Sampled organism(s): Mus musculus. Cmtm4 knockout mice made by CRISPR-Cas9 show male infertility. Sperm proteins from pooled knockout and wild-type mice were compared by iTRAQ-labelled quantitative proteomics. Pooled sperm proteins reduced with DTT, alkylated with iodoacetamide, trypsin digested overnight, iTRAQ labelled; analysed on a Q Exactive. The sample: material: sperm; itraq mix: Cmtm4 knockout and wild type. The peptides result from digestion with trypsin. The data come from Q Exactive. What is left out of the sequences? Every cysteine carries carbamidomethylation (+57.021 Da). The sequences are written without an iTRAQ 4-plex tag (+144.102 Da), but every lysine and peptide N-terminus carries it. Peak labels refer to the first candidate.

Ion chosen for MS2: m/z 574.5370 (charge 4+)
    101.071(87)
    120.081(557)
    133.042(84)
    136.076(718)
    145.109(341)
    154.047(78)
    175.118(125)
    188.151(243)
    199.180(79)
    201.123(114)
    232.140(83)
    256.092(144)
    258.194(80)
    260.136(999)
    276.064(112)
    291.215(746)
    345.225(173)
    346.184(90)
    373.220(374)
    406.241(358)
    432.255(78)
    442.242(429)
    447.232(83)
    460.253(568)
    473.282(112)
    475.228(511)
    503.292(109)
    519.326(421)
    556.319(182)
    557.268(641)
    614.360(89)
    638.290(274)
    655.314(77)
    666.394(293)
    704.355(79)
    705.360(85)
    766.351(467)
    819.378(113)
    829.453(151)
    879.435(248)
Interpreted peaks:
- imm(Q), 101.07
- imm(F), 120.08
- imm(C(cam)), 133.04
- imm(Y), 136.08
- intact tag, 145.11
- b1, 232.14
- internal DC, 276.06
- y1, 291.22
- b2, 346.18
- y2, 406.24
- a3, 447.23
- b3, 475.23
- y3, 519.33
- b4, 638.29
- y4, 666.39
- b5, 766.35
- y5, 829.45
- b6, 879.44
Leading candidate: SNEYQLIDCAQYFLDK
Assignment confidence: 99%
Close rivals: none
PTMs: only the fixed ones; Precursor error: +2.4 ppm; Matched intensity: 53%; Protein match: Guanine nucleotide-binding protein G(s) subunit alpha isoforms XLas (Gnas, Q6R0H7); Measured neutral mass: 2294.119 Da; Stretches of unproven order: I7-Q11